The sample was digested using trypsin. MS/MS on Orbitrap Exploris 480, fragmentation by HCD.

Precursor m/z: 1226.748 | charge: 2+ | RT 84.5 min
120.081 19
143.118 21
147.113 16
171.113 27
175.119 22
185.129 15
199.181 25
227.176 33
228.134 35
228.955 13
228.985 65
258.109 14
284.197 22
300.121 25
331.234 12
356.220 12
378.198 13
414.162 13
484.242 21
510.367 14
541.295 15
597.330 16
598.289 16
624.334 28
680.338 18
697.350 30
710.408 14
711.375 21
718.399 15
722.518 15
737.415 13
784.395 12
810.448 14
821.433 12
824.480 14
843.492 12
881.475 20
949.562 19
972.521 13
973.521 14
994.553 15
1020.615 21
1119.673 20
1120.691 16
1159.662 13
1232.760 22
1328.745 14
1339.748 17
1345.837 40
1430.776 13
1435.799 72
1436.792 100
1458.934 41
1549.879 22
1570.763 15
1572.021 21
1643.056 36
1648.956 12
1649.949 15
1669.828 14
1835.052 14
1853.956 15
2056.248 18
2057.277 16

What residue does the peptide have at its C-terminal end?
It is lysine (K).

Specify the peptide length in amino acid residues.
It has 24 residues.

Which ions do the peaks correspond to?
{"147.11": "y1", "378.20": "y4", "624.33": "y6", "737.42": "y7", "949.56": "y9", "1020.62": "y10", "1119.67": "y11", "1232.76": "y12", "1345.84": "y13", "1458.93": "y14", "1572.02": "y15", "1643.06": "y16", "171.11": "b2", "284.20": "b3", "697.35": "b7", "810.45": "b8", "881.48": "b9", "994.55": "b10", "680.34": "b7-NH3", "2057.28": "b20-H2O", "143.12": "a2", "300.12": "internal PSD", "414.16": "internal NPSD", "484.24": "internal PSDIA", "120.08": "imm F"}

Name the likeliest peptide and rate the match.
VAINPSDIAIIIIVALVLFVGSSK
Confidence in the match: 0.99
Not ruled out: nothing close
Probably co-isolated: ILEQGGNAFDAAIAVSATLSVVIPHTSGLGGDGLLLAK (3+, m/z 1226.01): b2 227.18, y3 331.23, b3 356.22, b5 541.30, y9 843.49, y15 1435.80